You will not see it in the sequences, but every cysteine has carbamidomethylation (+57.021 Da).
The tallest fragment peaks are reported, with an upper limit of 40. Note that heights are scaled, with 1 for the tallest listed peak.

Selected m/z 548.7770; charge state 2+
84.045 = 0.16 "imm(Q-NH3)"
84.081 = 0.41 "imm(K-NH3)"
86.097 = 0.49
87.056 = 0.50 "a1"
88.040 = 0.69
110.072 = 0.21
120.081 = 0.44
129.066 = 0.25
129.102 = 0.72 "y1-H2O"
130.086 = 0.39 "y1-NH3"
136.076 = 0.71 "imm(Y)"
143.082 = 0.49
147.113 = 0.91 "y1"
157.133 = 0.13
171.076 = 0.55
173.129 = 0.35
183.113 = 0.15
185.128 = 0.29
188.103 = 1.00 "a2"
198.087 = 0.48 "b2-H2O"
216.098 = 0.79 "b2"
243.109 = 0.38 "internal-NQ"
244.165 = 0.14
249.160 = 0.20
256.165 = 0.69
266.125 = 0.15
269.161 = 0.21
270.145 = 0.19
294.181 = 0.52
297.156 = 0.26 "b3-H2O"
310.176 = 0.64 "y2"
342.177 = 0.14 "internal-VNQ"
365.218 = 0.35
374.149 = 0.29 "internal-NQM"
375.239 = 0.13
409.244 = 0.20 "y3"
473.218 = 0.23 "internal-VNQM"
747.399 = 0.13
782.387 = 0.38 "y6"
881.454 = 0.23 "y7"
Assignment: NTVNQMVYK - confident, 99%
Molecular formula: C47H77N13O15S | Monoisotopic mass: 1095.5383 Da | Precursor error: +1.1 ppm | Matched intensity: 57% | Bonds covered: 5 of 8 | Protein: RNA-binding protein Hfq (hfq, B6EMQ7) | Species: Aliivibrio salmonicida | Neutral mass: 1095.539 Da | Order not shown by the fragments: N1-T2, N4-M6

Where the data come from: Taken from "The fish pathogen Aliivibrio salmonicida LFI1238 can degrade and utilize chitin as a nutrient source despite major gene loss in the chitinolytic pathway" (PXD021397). Derived from Aliivibrio salmonicida LFI1238. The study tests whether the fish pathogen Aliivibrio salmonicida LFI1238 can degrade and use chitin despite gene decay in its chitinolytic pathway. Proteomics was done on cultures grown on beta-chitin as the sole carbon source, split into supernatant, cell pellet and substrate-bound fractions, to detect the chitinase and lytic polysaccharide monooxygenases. Recorded for this sample: strain: LFI1238; medium: minimal medium with 1% beta-chitin as sole carbon source; time: mid-exponential phase. The digestion used trypsin. Run on Q Exactive, fragmented with HCD.